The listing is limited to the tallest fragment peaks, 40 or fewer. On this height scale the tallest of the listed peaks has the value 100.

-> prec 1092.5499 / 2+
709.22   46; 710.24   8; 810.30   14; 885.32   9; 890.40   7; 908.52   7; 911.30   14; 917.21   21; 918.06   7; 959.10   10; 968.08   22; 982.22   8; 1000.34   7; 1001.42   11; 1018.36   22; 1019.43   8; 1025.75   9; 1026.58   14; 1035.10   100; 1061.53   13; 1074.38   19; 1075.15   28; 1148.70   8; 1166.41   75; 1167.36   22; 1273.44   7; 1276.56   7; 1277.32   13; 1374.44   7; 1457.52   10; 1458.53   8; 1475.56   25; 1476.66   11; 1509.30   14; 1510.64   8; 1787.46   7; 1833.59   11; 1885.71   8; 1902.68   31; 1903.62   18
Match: DK[Label:13C(6)]TPVQSQQPSATTPSGADEK[Label:13C(6)]
Estimated confidence: 0.99
Other contenders: none in contention
Modified residues: a heavy SILAC label on K2 and a heavy SILAC label on K21 | Theoretical neutral mass: 2183.0745 Da | Precursor mass error: +4.9 ppm | Matched intensity: 75% | Backbone bonds with an ion: 10 of 20 | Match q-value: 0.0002 | Protein match: 26S proteasome non-ATPase regulatory subunit 2 (Psmd2, Q8VDM4) | Protein positions: 7-27 | Species: Mus musculus | Residues whose order the peaks leave open: P4-Q8, P10-S11, P15-D19, E20-K21
Labelled peaks:
709.22   46 <y7>; 710.24   8 <y7 isotope>; 810.30   14 <y8>; 885.32   9 <?>; 890.40   7 <b8>; 908.52   7 <y18-H2O^2>; 911.30   14 <y9>; 917.21   21 <y18^2>; 918.06   7 <?>; 959.10   10 <?>; 968.08   22 <y19^2>; 982.22   8 <y10>; 1000.34   7 <b9-H2O>; 1001.42   11 <b9-NH3>; 1018.36   22 <b9>; 1019.43   8 <b9 isotope>; 1025.75   9 <?>; 1026.58   14 <?>; 1035.10   100 <y20^2>; 1061.53   13 <?>; 1074.38   19 <?>; 1075.15   28 <?>; 1148.70   8 <?>; 1166.41   75 <y12>; 1167.36   22 <y12 isotope>; 1273.44   7 <b12>; 1276.56   7 <y13-H2O>; 1277.32   13 <?>; 1374.44   7 <b13>; 1457.52   10 <b14-H2O>; 1458.53   8 <?>; 1475.56   25 <b14>; 1476.66   11 <b14 isotope>; 1509.30   14 <?>; 1510.64   8 <?>; 1787.46   7 <?>; 1833.59   11 <?>; 1885.71   8 <b19-NH3>; 1902.68   31 <b19>; 1903.62   18 <b19 isotope>

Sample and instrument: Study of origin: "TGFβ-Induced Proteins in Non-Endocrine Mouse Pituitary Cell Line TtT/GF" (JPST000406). The sample originates from Mus musculus. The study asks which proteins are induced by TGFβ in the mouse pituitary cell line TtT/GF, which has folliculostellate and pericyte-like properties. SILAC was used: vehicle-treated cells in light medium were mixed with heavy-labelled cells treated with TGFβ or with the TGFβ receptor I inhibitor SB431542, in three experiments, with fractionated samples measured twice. Recorded for this sample: strain: TtT/GF; material: cultured cells; silac mix: vehicle (light) and SB431542 TGFβ receptor I inhibitor (heavy); fraction: fraction 4. The protease used was trypsin. MS used: LTQ Orbitrap. MS2 resolution: low (0.5 m/z tolerance).